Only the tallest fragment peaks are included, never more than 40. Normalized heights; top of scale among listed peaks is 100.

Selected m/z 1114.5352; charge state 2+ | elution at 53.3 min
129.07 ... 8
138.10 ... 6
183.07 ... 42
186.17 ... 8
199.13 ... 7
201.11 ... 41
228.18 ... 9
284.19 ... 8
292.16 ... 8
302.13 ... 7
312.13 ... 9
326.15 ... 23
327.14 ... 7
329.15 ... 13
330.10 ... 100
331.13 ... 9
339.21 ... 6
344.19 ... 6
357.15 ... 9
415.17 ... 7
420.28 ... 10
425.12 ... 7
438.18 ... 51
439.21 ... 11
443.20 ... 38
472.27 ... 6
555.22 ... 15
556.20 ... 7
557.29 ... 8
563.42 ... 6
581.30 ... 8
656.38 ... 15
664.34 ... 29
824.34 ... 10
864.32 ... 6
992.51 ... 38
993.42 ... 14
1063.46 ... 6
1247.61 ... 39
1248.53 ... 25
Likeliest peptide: (ac)-SAELNVPIDPSAPAC(cam)PEPGHK
Probability: 99%
Modifications: acetylation on the N-terminus and carbamidomethylation on C15
Monoisotopic mass: 2227.0579 Da
Precursor error: -0.9 ppm
Cleavages seen: 12 of 20
Species: Homo sapiens
Measured neutral mass: 2227.056 Da
Marked peaks: y1-H2O+ = 129.07, b2-H2O+ = 183.07, b2+ = 201.11, y2+ = 284.19, a3+ = 302.13, b3-H2O+ = 312.13, b3+ = 330.10, a4+ = 415.17, y4-H2O+ = 420.28, b4-H2O+ = 425.12, y4+ = 438.18, y4+ isotope = 439.21, b4+ = 443.20, b5+ = 557.29, b6+ = 656.38, y6+ = 664.34, y7+ = 824.34, y9+ = 992.51, y9+ isotope = 993.42, y10+ = 1063.46, y12+ = 1247.61, y12+ isotope = 1248.53

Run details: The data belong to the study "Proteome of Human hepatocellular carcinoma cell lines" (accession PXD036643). The sample was taken from Homo sapiens. Recorded for this sample: run type: fraction series; strain: HCCLM3; material: cultured cells; health: hepatocellular carcinoma; medium: DMEM with 10% fetal bovine serum; extract: whole-cell lysate tryptic peptides, high-pH reversed-phase fractionated; fraction: 3. Digest: trypsin. Tandem mass spectra were obtained on Q Exactive HF by means of HCD fragmentation. Low-resolution MS/MS; allow 0.5 m/z on fragment masses.